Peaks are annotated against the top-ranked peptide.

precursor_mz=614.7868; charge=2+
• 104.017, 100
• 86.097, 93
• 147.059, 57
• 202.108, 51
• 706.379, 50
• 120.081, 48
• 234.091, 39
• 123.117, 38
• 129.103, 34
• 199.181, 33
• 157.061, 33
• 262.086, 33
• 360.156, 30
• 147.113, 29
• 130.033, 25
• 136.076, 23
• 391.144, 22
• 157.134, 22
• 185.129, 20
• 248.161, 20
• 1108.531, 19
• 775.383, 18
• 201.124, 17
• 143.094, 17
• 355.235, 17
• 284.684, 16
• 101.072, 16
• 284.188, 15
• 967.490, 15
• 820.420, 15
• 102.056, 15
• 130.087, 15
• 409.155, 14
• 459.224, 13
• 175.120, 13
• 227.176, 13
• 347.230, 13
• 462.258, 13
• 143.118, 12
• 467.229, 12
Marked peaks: immonium F (120.081), y1-18 (129.103), y1-17 (130.087), a1 (147.059), y1 (147.113), a2 (234.091), y2 (248.161), b2 (262.086), y3 (347.230), internal-PFD (360.156), b3-18 (391.144), b3 (409.155), internal-PFDV (459.224), y4 (462.258), y6 (706.379), y7 (820.420), y8 (967.490)
ID: C(pam)SFNPFDVTK
Reliability: likely
Measured neutral mass: 1227.559 Da

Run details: The sample comes from Ectocarpus siliculosus. The sample: strain: Ec32; material: histones from isolated nuclei; extract: acid-extracted histones, SDS-PAGE gel band, protease digest. Enzymatic digestion was performed using trypsin. MS/MS on Q Exactive HF-X, fragmentation by HCD.